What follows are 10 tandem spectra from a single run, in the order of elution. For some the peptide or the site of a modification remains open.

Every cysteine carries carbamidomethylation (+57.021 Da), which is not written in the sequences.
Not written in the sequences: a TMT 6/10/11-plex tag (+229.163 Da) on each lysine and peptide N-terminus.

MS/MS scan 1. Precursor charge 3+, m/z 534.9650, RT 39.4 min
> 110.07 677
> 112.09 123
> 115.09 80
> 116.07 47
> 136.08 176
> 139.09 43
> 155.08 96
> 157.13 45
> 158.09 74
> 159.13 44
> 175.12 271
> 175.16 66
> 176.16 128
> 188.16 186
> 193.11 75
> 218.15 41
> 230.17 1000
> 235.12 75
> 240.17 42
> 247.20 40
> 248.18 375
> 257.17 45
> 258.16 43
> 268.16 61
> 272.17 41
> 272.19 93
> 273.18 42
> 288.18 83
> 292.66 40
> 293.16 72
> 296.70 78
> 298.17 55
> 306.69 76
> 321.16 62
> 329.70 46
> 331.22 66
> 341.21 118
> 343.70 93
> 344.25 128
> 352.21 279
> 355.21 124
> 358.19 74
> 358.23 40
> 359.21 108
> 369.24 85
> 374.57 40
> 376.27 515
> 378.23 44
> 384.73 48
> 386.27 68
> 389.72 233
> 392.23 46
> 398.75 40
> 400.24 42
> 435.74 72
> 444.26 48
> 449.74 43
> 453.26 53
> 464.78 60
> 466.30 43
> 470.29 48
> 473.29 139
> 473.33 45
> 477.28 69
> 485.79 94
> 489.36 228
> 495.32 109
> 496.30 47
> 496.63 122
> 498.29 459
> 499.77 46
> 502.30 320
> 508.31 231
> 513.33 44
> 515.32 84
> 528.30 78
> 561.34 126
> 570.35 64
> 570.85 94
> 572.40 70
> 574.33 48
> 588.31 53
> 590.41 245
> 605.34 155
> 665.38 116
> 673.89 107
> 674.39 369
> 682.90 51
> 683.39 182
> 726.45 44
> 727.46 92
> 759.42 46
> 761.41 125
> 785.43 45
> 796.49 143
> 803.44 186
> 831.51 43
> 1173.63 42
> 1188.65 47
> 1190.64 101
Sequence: ERPPS[Phospho]HTLK
Posterior probability: 99%
PTMs: phosphorylation on S5 | Protein: Autism susceptibility gene 2 protein (AUTS2, Q8WXX7) | Neutral mass: 1601.873 Da
Fragment annotation:
376.27	y1
489.36	y2
590.41	y3
727.46	y4
359.21	b1
515.32	b2
258.16	b2^2
306.69	b3^2
355.21	b4^2
572.40	y3-H2O
796.49	y5-H3PO4
398.75	y5-H3PO4^2
498.29	b2-NH3
298.17	b3-NH3^2
389.72	b5-H3PO4^2
331.22	a1
502.30	parent-H3PO4^3
110.07	immonium H
112.09	immonium R-NH3
230.17	tag ion

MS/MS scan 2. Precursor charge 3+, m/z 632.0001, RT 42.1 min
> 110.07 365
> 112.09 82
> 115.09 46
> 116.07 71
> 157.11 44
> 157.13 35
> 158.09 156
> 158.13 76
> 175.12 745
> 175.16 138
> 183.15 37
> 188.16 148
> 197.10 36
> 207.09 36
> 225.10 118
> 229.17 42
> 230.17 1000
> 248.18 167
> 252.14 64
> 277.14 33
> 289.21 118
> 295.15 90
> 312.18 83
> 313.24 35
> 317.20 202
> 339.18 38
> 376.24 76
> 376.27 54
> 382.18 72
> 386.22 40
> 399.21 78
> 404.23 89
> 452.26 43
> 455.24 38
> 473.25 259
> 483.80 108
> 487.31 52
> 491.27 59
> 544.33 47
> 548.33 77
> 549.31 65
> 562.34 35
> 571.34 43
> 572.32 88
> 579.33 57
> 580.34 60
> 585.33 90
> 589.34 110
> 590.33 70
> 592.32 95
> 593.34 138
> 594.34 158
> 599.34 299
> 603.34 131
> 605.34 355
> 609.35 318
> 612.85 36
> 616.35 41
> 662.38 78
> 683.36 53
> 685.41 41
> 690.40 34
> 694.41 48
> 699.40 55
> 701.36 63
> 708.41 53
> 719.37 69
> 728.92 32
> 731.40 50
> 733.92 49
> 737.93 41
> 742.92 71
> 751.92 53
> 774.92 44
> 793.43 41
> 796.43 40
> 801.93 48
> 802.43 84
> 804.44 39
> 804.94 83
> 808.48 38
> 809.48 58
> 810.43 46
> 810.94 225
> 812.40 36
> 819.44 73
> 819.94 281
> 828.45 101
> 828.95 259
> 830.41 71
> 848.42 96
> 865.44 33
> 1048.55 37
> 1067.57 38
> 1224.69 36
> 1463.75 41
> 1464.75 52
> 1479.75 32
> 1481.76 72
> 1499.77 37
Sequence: SSS[Phospho]VEEKPLSHR
Posterior probability: 95%
PTMs: phosphorylation on S3 | Protein: Serine/threonine-protein phosphatase 2A regulatory subunit B'' subunit alpha (PPP2R3A, Q06190) | Neutral mass: 1892.978 Da
Fragment annotation:
175.12	y1
312.18	y2
399.21	y3
609.35	y5
483.80	y6^2
548.33	y7^2
1224.69	y8
612.85	y8^2
662.38	y9^2
317.20	b1
404.23	b2
157.11	y1-H2O
158.09	y1-NH3
295.15	y2-NH3
382.18	y3-NH3
592.32	y5-NH3
386.22	b2-H2O
473.25	b3-H3PO4
572.32	b4-H3PO4
701.36	b5-H3PO4
830.41	b6-H3PO4
594.34	b7-H3PO4^2
699.40	b9-H3PO4^2
742.92	b10-H3PO4^2
289.21	a1
376.24	a2
599.34	parent-H3PO4^3
616.35	internal EEK
110.07	immonium H
112.09	immonium R-NH3
230.17	tag ion

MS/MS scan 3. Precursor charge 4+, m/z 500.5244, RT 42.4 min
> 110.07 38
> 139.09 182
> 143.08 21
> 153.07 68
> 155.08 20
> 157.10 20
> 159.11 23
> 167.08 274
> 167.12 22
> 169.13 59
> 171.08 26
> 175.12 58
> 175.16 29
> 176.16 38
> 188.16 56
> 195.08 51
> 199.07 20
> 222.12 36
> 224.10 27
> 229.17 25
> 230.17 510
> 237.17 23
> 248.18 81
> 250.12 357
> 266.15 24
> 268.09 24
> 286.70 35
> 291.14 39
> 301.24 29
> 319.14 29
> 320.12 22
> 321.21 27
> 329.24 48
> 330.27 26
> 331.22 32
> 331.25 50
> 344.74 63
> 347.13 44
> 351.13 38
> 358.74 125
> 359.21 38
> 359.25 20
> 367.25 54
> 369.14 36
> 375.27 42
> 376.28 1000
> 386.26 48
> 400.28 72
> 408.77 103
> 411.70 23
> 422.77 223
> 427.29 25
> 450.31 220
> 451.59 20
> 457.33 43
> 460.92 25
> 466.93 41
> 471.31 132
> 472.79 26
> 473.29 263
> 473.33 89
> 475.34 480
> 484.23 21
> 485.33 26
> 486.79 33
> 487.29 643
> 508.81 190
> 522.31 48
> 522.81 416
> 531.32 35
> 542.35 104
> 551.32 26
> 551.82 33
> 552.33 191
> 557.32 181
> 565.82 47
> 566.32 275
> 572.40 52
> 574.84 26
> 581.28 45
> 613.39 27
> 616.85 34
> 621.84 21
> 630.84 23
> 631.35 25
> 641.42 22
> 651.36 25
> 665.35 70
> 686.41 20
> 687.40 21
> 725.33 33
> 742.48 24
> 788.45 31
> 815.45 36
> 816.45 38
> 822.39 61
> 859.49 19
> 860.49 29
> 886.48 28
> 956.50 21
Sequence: EKQEASES[Phospho]PVK
Posterior probability: 95%
PTMs: phosphorylation on S8 | Protein: Forkhead box protein K2 (FOXK2, Q01167) | Neutral mass: 1998.068 Da
Fragment annotation:
376.28	y1
475.34	y2
572.40	y3
286.70	y3^2
359.21	b1
358.74	b2^2
422.77	b3^2
487.29	b4^2
522.81	b5^2
566.32	b6^2
630.84	b7^2
359.25	y1-NH3
457.33	y2-H2O
641.42	y4-H3PO4
321.21	y4-H3PO4^2
557.32	b6-H2O^2
621.84	b7-H2O^2
665.35	b8-H3PO4^2
331.22	a1
686.41	internal KQEA
230.17	tag ion
631.35	b7^2 13C

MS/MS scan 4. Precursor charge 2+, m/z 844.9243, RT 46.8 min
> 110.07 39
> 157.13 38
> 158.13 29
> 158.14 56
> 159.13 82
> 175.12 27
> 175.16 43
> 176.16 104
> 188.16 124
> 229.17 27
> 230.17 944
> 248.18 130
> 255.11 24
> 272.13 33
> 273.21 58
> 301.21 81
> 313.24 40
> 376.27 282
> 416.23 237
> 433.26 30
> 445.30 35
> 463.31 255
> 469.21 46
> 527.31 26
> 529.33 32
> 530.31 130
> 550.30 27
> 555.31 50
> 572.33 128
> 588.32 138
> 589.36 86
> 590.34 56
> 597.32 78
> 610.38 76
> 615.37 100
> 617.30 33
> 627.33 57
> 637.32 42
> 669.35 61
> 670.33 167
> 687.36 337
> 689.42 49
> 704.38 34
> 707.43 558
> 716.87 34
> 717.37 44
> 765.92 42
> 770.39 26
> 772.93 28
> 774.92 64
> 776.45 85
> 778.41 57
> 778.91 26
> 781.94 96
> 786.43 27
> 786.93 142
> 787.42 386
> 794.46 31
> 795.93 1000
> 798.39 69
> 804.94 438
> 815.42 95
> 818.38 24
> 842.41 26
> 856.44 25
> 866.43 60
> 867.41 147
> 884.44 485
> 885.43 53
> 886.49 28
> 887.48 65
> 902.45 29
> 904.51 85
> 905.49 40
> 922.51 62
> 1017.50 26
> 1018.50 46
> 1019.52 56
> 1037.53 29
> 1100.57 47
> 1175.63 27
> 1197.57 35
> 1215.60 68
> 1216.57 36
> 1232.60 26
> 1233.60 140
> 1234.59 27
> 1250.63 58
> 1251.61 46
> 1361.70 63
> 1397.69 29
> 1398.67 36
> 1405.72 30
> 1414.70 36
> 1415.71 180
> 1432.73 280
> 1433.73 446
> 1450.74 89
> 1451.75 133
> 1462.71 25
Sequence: ADRDQS[Phospho]PFSK
Posterior probability: 99%
PTMs: phosphorylation on S6 | Protein: Peptidyl-prolyl cis-trans isomerase G (PPIG, Q13427) | Neutral mass: 1687.834 Da
Fragment annotation:
376.27	y1
463.31	y2
610.38	y3
707.43	y4
301.21	b1
416.23	b2
572.33	b3
687.36	b4
815.42	b5
445.30	y2-H2O
689.42	y4-H2O
776.45	y5-H3PO4
904.51	y6-H3PO4
1019.52	y7-H3PO4
1175.63	y8-H3PO4
588.32	y8-H3PO4^2
555.31	b3-NH3
669.35	b4-H2O
670.33	b4-NH3
798.39	b5-NH3
884.44	b6-H3PO4
1215.60	b9-H3PO4
273.21	a1
787.42	a5
795.93	parent-H3PO4^2
272.13	internal DR
230.17	tag ion

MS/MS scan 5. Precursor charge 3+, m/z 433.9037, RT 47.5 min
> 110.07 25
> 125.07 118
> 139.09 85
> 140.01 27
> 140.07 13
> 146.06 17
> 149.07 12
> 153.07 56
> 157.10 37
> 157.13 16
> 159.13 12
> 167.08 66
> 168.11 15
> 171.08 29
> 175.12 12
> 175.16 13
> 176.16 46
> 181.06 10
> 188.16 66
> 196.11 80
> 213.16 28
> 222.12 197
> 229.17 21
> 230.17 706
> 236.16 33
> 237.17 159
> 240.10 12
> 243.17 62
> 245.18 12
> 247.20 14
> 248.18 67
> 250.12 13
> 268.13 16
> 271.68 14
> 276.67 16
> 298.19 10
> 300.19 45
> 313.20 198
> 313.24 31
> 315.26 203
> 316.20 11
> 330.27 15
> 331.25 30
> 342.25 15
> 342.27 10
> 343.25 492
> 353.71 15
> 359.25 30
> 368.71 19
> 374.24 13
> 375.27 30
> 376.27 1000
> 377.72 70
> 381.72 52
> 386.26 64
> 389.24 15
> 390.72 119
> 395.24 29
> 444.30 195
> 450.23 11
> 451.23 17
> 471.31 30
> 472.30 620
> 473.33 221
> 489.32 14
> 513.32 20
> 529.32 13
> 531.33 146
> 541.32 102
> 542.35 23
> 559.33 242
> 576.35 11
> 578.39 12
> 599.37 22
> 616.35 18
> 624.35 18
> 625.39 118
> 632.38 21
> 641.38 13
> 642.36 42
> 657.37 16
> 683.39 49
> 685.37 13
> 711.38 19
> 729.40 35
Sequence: LESTS[Phospho]PK
Posterior probability: 90%
Competing matches: IESTS[Phospho]PK [5%]
I/L variants: identical fragment masses.
PTMs: phosphorylation on S5 | Neutral mass: 1298.689 Da
Fragment annotation for the leading candidate:
376.27	y1
473.33	y2
237.17	y2^2
343.25	b1
472.30	b2
559.33	b3
359.25	y1-NH3
271.68	y3-H3PO4^2
541.32	b3-H2O
642.36	b4-H2O
729.40	b5-H3PO4
315.26	a1
444.30	a2
531.33	a3
230.17	tag ion

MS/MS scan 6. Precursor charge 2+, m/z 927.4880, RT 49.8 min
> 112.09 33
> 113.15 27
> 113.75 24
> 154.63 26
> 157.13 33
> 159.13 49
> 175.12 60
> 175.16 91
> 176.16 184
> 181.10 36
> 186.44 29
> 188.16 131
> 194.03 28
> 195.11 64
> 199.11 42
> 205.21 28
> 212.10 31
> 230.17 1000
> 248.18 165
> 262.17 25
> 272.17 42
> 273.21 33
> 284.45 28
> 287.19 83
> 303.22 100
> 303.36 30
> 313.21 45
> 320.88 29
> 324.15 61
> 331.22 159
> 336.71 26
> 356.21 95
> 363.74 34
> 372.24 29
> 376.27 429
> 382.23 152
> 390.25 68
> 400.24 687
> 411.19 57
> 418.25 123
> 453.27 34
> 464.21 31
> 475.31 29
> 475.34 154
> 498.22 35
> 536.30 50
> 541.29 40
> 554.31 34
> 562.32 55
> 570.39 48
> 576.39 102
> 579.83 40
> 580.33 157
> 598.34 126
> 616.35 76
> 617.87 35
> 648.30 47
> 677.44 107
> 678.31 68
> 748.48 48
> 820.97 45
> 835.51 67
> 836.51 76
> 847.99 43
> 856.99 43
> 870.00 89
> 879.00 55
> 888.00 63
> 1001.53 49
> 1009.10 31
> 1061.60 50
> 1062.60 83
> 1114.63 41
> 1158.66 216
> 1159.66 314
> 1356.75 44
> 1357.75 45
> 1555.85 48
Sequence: TS[Phospho]PTPPESATTVK
Posterior probability: 90%
Competing matches: TSPT[Phospho]PPESATTVK [5%]
Same sequence; the site is what is uncertain.
PTMs: phosphorylation on S2 | Protein: Cytospin-B (SPECC1, Q5M775) | Neutral mass: 1852.961 Da
Fragment annotation for the leading candidate:
376.27	y1
475.34	y2
576.39	y3
677.44	y4
748.48	y5
835.51	y6
1061.60	y8
1158.66	y9
579.83	y9^2
1356.75	y11
331.22	b1
498.22	b2
400.24	b2-H3PO4
598.34	b4-H3PO4
678.31	b4-H2O
303.22	a1
324.15	internal PPE
411.19	internal PPES
230.17	tag ion
1357.75	y11 13C

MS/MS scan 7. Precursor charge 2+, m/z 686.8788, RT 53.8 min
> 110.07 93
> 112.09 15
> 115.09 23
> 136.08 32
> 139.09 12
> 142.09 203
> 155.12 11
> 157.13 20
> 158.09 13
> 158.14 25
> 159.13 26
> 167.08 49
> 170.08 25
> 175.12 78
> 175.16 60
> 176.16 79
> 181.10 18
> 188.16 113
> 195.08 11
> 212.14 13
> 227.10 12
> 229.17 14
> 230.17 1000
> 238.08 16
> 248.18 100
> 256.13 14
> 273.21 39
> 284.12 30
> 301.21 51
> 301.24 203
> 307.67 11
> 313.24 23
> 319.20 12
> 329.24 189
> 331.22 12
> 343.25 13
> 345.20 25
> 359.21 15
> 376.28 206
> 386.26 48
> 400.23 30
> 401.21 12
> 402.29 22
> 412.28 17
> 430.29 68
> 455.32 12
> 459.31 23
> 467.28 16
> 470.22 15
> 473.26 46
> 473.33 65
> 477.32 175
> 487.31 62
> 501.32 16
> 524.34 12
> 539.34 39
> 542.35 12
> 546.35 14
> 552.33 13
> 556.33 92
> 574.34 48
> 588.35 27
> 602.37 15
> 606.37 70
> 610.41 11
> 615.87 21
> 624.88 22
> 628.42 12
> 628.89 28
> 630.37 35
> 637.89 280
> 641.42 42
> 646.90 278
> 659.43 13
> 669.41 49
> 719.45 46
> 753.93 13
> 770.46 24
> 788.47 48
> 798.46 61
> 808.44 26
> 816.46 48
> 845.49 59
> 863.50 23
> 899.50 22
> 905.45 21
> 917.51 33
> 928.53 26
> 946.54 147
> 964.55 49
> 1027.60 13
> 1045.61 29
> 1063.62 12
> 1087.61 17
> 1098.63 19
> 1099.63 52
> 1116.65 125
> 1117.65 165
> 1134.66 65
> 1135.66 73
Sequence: VTGS[Phospho]LETK
Posterior probability: 99%
PTMs: phosphorylation on S4 | Protein: Non-selective voltage-gated ion channel VDAC1 (VDAC1, P21796) | Neutral mass: 1371.743 Da
Fragment annotation:
376.28	y1
477.32	y2
606.37	y3
719.45	y4
329.24	b1
430.29	b2
487.31	b3
588.35	y3-H2O
788.47	y5-H3PO4
845.49	y6-H3PO4
946.54	y7-H3PO4
412.28	b2-H2O
556.33	b4-H3PO4
669.41	b5-H3PO4
798.46	b6-H3PO4
899.50	b7-H3PO4
301.24	a1
402.29	a2
459.31	a3
637.89	parent-H3PO4^2
230.17	tag ion

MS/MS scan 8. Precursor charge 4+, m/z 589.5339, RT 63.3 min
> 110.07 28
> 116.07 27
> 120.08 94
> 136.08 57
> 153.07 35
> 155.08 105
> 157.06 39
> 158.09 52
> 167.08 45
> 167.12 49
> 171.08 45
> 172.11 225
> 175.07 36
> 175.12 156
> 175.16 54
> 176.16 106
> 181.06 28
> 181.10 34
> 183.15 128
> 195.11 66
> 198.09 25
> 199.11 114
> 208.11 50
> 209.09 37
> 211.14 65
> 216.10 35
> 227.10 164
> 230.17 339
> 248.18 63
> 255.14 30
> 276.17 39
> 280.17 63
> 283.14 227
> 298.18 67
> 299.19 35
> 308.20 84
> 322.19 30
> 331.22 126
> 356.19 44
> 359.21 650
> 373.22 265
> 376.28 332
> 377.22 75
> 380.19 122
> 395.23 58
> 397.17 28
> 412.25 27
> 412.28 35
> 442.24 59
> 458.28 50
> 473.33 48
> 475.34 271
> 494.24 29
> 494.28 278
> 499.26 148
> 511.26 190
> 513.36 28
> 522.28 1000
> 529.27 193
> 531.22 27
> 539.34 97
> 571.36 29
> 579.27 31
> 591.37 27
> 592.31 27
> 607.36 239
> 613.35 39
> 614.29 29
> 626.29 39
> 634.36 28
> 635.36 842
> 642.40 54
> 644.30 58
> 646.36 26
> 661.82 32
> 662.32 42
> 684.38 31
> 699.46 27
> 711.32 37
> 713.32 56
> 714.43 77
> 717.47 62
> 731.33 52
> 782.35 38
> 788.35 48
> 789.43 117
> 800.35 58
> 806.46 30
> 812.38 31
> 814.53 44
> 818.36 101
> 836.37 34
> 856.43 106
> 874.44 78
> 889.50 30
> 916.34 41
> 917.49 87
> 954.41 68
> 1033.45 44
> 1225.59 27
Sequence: EYIPGQPPLSQSSDSS[Phospho]PTR
Posterior probability: 95%
Competing matches: EYIPGQPPLSQSSDS[Phospho]SPTR [5%]
Same sequence; the site is what is uncertain.
PTMs: phosphorylation on S16 | Protein: Bifunctional glutamate/proline--tRNA ligase (EPRS1, P07814) | Neutral mass: 2354.106 Da
Fragment annotation for the leading candidate:
175.12	y1
276.17	y2
373.22	y3
916.34	y8
359.21	b1
522.28	b2
635.36	b3
789.43	b5
917.49	b6
158.09	y1-NH3
356.19	y3-NH3
442.24	y4-H3PO4
529.27	y5-H3PO4
644.30	y6-H3PO4
731.33	y7-H3PO4
818.36	y8-H3PO4
1033.45	y10-H3PO4
331.22	a1
494.28	a2
607.36	a3
889.50	a6
155.08	internal PG
157.06	internal SS-H2O
167.12	internal PP-CO
175.07	internal SS
181.10	internal PT-H2O
183.15	internal IP-CO
195.11	internal PP
198.09	internal SQ-H2O
199.11	internal PT
211.14	internal IP
216.10	internal SQ
280.17	internal PLS-H2O
283.14	internal PGQ
298.18	internal PLS
308.20	internal PPL
380.19	internal PGQP
395.23	internal PPLS
136.08	immonium Y
230.17	tag ion

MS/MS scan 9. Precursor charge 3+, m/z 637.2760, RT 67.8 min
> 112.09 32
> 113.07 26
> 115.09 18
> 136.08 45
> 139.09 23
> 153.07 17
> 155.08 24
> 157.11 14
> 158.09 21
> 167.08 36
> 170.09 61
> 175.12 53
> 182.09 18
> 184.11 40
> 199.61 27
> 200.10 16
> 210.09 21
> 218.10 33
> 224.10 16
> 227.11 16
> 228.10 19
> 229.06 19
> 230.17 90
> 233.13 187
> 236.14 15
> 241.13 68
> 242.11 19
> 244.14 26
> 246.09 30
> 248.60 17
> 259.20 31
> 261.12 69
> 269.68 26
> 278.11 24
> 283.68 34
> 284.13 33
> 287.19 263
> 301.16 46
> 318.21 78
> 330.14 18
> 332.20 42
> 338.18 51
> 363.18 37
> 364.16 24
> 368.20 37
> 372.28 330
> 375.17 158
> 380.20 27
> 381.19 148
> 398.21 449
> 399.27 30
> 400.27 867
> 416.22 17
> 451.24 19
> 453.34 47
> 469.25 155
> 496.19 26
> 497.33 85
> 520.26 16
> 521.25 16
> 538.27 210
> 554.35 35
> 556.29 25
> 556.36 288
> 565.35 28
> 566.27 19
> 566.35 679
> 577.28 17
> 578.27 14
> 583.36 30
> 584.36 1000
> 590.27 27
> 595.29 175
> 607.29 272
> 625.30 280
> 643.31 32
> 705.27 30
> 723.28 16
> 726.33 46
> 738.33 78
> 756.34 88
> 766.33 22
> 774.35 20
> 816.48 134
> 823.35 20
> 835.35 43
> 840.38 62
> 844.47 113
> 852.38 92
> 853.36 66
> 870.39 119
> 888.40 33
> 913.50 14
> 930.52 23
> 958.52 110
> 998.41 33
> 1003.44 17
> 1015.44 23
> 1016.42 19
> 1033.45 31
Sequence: GLPS[Phospho]PYNMSSAPGS[Phospho]R
Posterior probability: 45%
Competing matches: GLPSPYNMS[Phospho]SAPGS[Phospho]R [25%]; GLPSPY[Phospho]NMSSAPGS[Phospho]R [25%]
Same sequence; the site is what is uncertain.
Protein: Desmoplakin (DSP, P15924) | Neutral mass: 1908.806 Da
Fragment annotation for the leading candidate:
175.12	y1
496.19	y4
248.60	y4^2
287.19	b1
400.27	b2
497.33	b3
157.11	y1-H2O
158.09	y1-NH3
244.14	y2-H3PO4
301.16	y3-H3PO4
398.21	y4-H3PO4
199.61	y4-H3PO4^2
469.25	y5-H3PO4
556.29	y6-H3PO4
643.31	y7-H3PO4
723.28	y7-H2O
774.35	y8-H3PO4
888.40	y9-H3PO4
566.35	b4-H3PO4
259.20	a1
372.28	a2
375.17	internal PYN
112.09	immonium R-NH3
136.08	immonium Y
230.17	tag ion

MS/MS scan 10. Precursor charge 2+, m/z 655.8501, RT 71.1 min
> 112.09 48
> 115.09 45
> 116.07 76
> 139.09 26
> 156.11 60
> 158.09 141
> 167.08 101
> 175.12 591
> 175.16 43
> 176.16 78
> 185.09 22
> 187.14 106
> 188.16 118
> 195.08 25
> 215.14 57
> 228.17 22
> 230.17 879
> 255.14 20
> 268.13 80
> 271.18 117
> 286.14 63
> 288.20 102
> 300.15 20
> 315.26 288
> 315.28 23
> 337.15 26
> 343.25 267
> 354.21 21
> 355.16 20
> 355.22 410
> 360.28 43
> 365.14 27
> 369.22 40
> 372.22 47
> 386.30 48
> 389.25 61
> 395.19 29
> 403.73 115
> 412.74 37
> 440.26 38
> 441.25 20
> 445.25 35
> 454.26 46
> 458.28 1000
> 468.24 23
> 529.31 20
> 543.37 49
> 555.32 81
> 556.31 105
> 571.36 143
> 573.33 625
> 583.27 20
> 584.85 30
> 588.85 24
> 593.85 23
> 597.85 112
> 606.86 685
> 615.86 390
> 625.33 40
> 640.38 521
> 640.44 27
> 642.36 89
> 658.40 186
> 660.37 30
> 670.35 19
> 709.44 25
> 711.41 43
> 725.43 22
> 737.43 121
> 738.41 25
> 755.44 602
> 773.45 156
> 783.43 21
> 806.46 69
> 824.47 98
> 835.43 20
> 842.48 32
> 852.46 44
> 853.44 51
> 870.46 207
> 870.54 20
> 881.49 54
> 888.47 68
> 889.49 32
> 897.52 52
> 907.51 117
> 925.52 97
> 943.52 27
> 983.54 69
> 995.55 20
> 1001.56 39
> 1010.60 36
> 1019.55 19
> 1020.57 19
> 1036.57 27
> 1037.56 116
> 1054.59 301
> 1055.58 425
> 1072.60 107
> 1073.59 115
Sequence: IDIS[Phospho]PSTLR
Posterior probability: 99%
PTMs: phosphorylation on S4 | Protein: Bcl-2-associated transcription factor 1 (BCLAF1, Q9NYF8) | Neutral mass: 1309.686 Da
Fragment annotation:
175.12	y1
288.20	y2
389.25	y3
573.33	y5
343.25	b1
458.28	b2
571.36	b3
158.09	y1-NH3
271.18	y2-NH3
372.22	y3-NH3
555.32	y5-H2O
556.31	y5-NH3
642.36	y6-H3PO4
755.44	y7-H3PO4
870.46	y8-H3PO4
640.38	b4-H3PO4
737.43	b5-H3PO4
824.47	b6-H3PO4
925.52	b7-H3PO4
315.26	a1
543.37	a3
606.86	parent-H3PO4^2
167.08	internal PS-H2O
185.09	internal PS
187.14	internal TL-CO
215.14	internal TL
268.13	internal PST-H2O
286.14	internal PST
112.09	immonium R-NH3
230.17	tag ion

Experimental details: Organism of origin: Homo sapiens. Sample conditions: strain: KKU-213; material: biliary tract cancer cells; extract: IMAC phosphopeptide enrichment. Proteolysis: trypsin. Measurements were performed with Q Exactive as the instrument.